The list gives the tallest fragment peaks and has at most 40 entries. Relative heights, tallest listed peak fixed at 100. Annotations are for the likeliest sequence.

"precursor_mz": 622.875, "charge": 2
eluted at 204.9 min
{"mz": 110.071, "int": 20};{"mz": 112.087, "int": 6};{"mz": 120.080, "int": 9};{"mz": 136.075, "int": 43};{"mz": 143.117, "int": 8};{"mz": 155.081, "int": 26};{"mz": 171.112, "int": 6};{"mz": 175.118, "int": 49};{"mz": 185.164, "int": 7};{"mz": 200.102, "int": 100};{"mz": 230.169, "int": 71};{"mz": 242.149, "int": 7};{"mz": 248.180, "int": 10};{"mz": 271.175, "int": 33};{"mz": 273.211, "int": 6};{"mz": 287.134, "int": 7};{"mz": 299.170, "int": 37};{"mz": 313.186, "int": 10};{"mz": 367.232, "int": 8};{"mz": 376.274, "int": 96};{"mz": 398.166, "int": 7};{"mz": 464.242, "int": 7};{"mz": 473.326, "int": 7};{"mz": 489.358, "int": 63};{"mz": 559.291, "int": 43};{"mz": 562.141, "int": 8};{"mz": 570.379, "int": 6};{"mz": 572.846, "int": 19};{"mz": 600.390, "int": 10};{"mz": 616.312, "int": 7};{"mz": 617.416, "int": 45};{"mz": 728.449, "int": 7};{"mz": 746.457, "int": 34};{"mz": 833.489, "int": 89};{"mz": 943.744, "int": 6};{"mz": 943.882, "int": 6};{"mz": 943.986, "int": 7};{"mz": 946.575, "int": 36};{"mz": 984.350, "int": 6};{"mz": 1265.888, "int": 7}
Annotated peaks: y1 +K(+229.16) = 376.274 | y2 +I = 489.358 | y3 +Q = 617.416 | y4 +E = 746.457 | y5 +S = 833.489 | y6 +L = 946.575 | b3 +GAA = 200.102 | b4 +V = 299.170 | y3-NH3 = 600.390 | y4-H2O = 728.449 | a4 = 271.175 | int. AV-CO = 143.117 | int. AV = 171.112 | int. QI = 242.149 | whole tag = 230.169
Candidate peptides:
1) GAAVLSEQIK(+229.16): 0.99
Mods: a TMT 6/10/11-plex tag on K10
Theoretical neutral mass: 1243.7339 Da
Share of listed intensity explained: 66%
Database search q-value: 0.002
From protein: Cilia- and flagella-associated protein 45 (CFAP45, A8I9E8)
Taxon: Chlamydomonas reinhardtii
Measured neutral mass: 1243.735 Da

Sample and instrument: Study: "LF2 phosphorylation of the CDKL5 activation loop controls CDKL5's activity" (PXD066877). Source species: Chlamydomonas reinhardtii. Sample details: method: TMT 6-plex, Q Exactive Plus. Digestion: trypsin. MS2 fragmentation method: HCD.